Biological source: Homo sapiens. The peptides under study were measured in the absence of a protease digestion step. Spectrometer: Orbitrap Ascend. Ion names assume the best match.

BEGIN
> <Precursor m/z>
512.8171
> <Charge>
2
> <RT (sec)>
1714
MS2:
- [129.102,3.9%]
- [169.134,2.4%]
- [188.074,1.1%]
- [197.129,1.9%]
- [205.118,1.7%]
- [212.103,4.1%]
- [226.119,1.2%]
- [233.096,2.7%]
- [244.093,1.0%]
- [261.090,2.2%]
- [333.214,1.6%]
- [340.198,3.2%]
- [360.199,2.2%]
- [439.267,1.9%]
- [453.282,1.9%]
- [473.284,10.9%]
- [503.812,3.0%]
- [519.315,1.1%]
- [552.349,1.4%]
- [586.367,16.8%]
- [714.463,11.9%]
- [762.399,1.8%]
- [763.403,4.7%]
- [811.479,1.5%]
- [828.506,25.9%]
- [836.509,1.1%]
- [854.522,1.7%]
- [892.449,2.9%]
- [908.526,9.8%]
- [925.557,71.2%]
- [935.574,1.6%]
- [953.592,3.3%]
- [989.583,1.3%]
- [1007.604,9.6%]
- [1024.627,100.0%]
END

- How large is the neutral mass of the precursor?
  Result 1023.620 Da; calc: (m/z − 1.00728) × 2.

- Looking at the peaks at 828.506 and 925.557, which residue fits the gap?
  Observed difference: 97.051. Matching residue: proline (P). Residue mass: 97.053.

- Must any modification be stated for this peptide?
  No modification to report.

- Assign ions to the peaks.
  a2 at 169.13, b2 at 197.13, PN internal at 212.10, PNK internal at 340.20, y3 at 360.20, b4 at 439.27, PNKI internal at 453.28, y4 at 473.28, precursor-H2O++ at 503.81, b5 at 552.35, y5 at 586.37, y6 at 714.46, y7-NH3 at 811.48, y7 at 828.51, y8-NH3 at 908.53, y8 at 925.56, b8 at 935.57, precursor at 1024.63

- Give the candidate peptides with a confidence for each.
  VPNKIINRA (confidence 99%)

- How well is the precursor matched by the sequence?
  The calculated m/z comes out at 512.8167, for an error of +0.7 ppm.